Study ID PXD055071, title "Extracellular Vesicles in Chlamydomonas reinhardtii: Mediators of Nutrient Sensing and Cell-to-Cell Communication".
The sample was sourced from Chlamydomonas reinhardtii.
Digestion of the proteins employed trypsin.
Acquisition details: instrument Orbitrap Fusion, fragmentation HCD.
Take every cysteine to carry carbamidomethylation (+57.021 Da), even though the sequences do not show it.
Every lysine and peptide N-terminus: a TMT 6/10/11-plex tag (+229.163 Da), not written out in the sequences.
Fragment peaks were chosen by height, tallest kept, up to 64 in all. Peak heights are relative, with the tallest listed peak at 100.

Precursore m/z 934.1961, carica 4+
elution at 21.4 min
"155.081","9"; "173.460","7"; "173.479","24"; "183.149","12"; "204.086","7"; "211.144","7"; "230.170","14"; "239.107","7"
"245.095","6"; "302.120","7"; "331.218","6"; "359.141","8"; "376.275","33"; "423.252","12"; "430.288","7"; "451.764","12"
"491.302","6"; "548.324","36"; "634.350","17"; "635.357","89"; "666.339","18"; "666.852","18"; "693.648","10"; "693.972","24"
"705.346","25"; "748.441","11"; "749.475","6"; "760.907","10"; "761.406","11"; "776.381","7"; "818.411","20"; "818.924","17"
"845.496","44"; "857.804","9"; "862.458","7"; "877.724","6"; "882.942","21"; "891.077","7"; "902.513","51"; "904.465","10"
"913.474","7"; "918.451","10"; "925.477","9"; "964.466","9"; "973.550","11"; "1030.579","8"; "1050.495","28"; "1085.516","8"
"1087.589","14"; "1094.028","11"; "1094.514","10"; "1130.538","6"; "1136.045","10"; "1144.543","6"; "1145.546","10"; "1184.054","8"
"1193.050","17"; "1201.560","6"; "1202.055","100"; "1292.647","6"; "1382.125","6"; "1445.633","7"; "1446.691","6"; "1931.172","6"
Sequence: TVCDAAGCVKDEYGDSTDPM(ox)GGAGPISGDK
Reliability: near certain
Modifications: oxidation on M20
Molecular formula: C146[13C]12H252N37[15N]3O57S3
Calculated mass: 3732.7526 Da
Mass error: +0.7 ppm
Backbone bonds with an ion: 22 of 29
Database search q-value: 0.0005
Protein match: Peptidase M11 gametolysin domain-containing protein (CHLRE_03g144564v5, A8J363)
Location: 445-474
Species: Chlamydomonas reinhardtii
Peak assignments:
376.28,y1
491.30,y2
548.32,y3
635.36,y4
748.44,y5
845.50,y6
423.25,y6++
902.51,y7
451.76,y7++
973.55,y8
1030.58,y9
1087.59,y10
666.34,y12++
1446.69,y13
331.22,b1
430.29,b2
705.35,b4
776.38,b5
760.91,b10++
818.41,b11++
882.94,b12++
964.47,b13++
1050.50,b15++
1094.03,b16++
1144.54,b17++
1202.06,b18++
634.35,y12-CH4SO++
1145.55,b9-H2O
1085.52,b16-NH3++
1193.05,b18-H2O++
155.08,int. GP
183.15,int. PI-CO
211.14,int. PI
245.10,int. PM(ox)
359.14,int. PM(ox)GG
230.17,cleaved tag
761.41,b10++ isotope